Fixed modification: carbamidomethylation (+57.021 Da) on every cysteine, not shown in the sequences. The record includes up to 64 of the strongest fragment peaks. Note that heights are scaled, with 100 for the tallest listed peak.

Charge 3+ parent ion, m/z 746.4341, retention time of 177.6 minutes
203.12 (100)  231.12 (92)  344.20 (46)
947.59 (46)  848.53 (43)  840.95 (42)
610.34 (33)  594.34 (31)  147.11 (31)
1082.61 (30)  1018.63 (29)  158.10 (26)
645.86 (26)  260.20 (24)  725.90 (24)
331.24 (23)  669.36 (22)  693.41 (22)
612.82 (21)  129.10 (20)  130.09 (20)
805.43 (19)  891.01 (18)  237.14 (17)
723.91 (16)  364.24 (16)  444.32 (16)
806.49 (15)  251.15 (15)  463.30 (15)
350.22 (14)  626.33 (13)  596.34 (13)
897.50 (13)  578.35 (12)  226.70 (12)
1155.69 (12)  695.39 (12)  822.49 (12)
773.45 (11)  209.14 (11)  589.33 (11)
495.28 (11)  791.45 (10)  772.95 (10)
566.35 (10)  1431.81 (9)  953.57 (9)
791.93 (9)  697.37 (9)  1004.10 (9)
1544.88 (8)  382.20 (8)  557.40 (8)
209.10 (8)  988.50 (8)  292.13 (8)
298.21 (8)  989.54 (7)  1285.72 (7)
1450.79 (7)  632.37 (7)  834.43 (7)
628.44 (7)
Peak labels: 147.11 is y(1) +K, 260.20 is y(2) +L, 331.24 is y(3) +A, 444.32 is y(4) +L, 557.40 is y(5) +L, 628.44 is y(6) +A, 848.53 is y(8) +GY, 947.59 is y(9) +V, 1018.63 is y(10) +A, 1155.69 is y(11) +H, 578.35 is y(11)^2+, 1431.81 is y(13) +FE, 1544.88 is y(14) +L, 772.95 is y(14)^2+, 822.49 is y(15)^2+ +V, 891.01 is y(16)^2+ +H, 1004.10 is y(18)^2+ +LL, 231.12 is b(2) +MV, 344.20 is b(3) +L, 594.34 is b(5) +LH, 693.41 is b(6) +V, 953.57 is b(8) +LF, 1082.61 is b(9) +E, 610.34 is b(10)^2+ +H, 645.86 is b(11)^2+ +A, 695.39 is b(12)^2+ +V, 723.91 is b(13)^2+ +G, 805.43 is b(14)^2+ +Y, 840.95 is b(15)^2+ +A, 897.50 is b(16)^2+ +L, 129.10 is y(1)-H2O, 130.09 is y(1)-NH3, 203.12 is a(2), 566.35 is a(5), 209.10 is internal HA, 209.14 is internal HV-CO, 237.14 is internal HV, 251.15 is internal LH, 292.13 is internal GYA, 298.21 is internal ALL, 350.22 is internal LHV, 364.24 is internal LLH, 463.30 is internal VLLH, 773.45 is y(14)^2+ iso1
Likeliest peptide: MVLLHVLFEHAVGYALLALK [99%]
Mods: none | Chemical formula: C108H173N25O24S | Theoretical neutral mass: 2236.2806 Da | Error: -0.1 ppm | Intensity explained: 80% | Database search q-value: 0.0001 | From protein: Nucleolar protein 56 (NOP56, O00567) | Location: 1-20 | Species: Homo sapiens

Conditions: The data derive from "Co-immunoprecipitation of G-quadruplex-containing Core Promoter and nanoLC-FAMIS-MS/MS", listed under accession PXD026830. In terms of species, the sample is from Homo sapiens. Recorded for this sample: strain: HEK293T; material: nuclear extract; extract: pull-down with biotinylated G4-containing core promoter DNA; treatment: vehicle (DMSO). The proteins were cleaved with trypsin. Acquisition: HCD on Orbitrap Exploris 480.